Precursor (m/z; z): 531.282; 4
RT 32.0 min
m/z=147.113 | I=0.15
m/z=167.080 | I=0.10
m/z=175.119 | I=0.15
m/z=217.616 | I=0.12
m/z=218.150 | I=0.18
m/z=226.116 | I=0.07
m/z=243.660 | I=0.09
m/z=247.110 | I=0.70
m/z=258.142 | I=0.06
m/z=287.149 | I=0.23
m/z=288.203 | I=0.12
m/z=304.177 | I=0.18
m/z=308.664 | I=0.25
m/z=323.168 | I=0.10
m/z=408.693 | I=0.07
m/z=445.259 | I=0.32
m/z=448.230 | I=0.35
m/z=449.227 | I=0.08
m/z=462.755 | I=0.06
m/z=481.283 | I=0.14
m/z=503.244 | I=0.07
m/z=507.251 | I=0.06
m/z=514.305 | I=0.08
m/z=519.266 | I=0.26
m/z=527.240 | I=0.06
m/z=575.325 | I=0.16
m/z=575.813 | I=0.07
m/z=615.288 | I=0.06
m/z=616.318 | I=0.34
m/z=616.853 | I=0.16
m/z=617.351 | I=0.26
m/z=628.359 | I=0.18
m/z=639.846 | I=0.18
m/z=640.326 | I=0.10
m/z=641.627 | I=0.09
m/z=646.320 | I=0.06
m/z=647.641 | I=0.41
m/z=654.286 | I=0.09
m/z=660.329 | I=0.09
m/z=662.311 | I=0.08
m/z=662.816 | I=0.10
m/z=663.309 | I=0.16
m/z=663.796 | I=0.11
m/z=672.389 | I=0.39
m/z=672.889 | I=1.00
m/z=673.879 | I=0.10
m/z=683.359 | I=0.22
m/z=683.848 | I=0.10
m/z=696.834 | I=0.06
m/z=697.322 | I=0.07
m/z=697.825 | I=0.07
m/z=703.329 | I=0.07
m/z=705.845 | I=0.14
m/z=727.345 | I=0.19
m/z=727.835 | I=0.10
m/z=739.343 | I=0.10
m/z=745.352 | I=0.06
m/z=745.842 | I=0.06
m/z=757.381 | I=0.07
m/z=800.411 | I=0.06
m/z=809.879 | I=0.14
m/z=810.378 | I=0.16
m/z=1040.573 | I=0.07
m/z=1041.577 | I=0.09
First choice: FRPLNESEVNRGDKYVAK, 99%
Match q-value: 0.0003; Species: Mus musculus; Observed mass: 2121.099 Da; Residues whose order the peaks leave open: F1-R2, P3-N5, V9-R11, G12-V16
Peak labels:
m/z=147.113 | I=0.15 | label=y1
m/z=167.080 | I=0.10 | label=n/a
m/z=175.119 | I=0.15 | label=n/a
m/z=217.616 | I=0.12 | label=n/a
m/z=218.150 | I=0.18 | label=y2
m/z=226.116 | I=0.07 | label=n/a
m/z=243.660 | I=0.09 | label=n/a
m/z=247.110 | I=0.70 | label=n/a
m/z=258.142 | I=0.06 | label=n/a
m/z=287.149 | I=0.23 | label=b2-NH3
m/z=288.203 | I=0.12 | label=n/a
m/z=304.177 | I=0.18 | label=b2
m/z=308.664 | I=0.25 | label=n/a
m/z=323.168 | I=0.10 | label=n/a
m/z=408.693 | I=0.07 | label=n/a
m/z=445.259 | I=0.32 | label=n/a
m/z=448.230 | I=0.35 | label=b11+++
m/z=449.227 | I=0.08 | label=n/a
m/z=462.755 | I=0.06 | label=n/a
m/z=481.283 | I=0.14 | label=n/a
m/z=503.244 | I=0.07 | label=n/a
m/z=507.251 | I=0.06 | label=n/a
m/z=514.305 | I=0.08 | label=n/a
m/z=519.266 | I=0.26 | label=n/a
m/z=527.240 | I=0.06 | label=n/a
m/z=575.325 | I=0.16 | label=y10++
m/z=575.813 | I=0.07 | label=n/a
m/z=615.288 | I=0.06 | label=n/a
m/z=616.318 | I=0.34 | label=n/a
m/z=616.853 | I=0.16 | label=n/a
m/z=617.351 | I=0.26 | label=n/a
m/z=628.359 | I=0.18 | label=b5
m/z=639.846 | I=0.18 | label=y11++
m/z=640.326 | I=0.10 | label=n/a
m/z=641.627 | I=0.09 | label=n/a
m/z=646.320 | I=0.06 | label=n/a
m/z=647.641 | I=0.41 | label=n/a
m/z=654.286 | I=0.09 | label=n/a
m/z=660.329 | I=0.09 | label=n/a
m/z=662.311 | I=0.08 | label=n/a
m/z=662.816 | I=0.10 | label=n/a
m/z=663.309 | I=0.16 | label=n/a
m/z=663.796 | I=0.11 | label=n/a
m/z=672.389 | I=0.39 | label=n/a
m/z=672.889 | I=1.00 | label=n/a
m/z=673.879 | I=0.10 | label=n/a
m/z=683.359 | I=0.22 | label=y12++
m/z=683.848 | I=0.10 | label=n/a
m/z=696.834 | I=0.06 | label=n/a
m/z=697.322 | I=0.07 | label=n/a
m/z=697.825 | I=0.07 | label=n/a
m/z=703.329 | I=0.07 | label=n/a
m/z=705.845 | I=0.14 | label=n/a
m/z=727.345 | I=0.19 | label=n/a
m/z=727.835 | I=0.10 | label=n/a
m/z=739.343 | I=0.10 | label=n/a
m/z=745.352 | I=0.06 | label=n/a
m/z=745.842 | I=0.06 | label=n/a
m/z=757.381 | I=0.07 | label=n/a
m/z=800.411 | I=0.06 | label=n/a
m/z=809.879 | I=0.14 | label=n/a
m/z=810.378 | I=0.16 | label=n/a
m/z=1040.573 | I=0.07 | label=n/a
m/z=1041.577 | I=0.09 | label=n/a

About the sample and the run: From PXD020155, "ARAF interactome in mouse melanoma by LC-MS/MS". Sampled organism(s): Mus musculus. The sample: strain: NRAS-mutated mouse melanoma cells; material: cultured melanoma cells; medium: HAM F-12 with 10% fetal bovine serum; extract: anti-ARAF immunoprecipitation, on-bead tryptic digest. Peptides were produced with trypsin as the protease. The peptide ions were fragmented by HCD; the mass spectrometer was Q Exactive HF-X.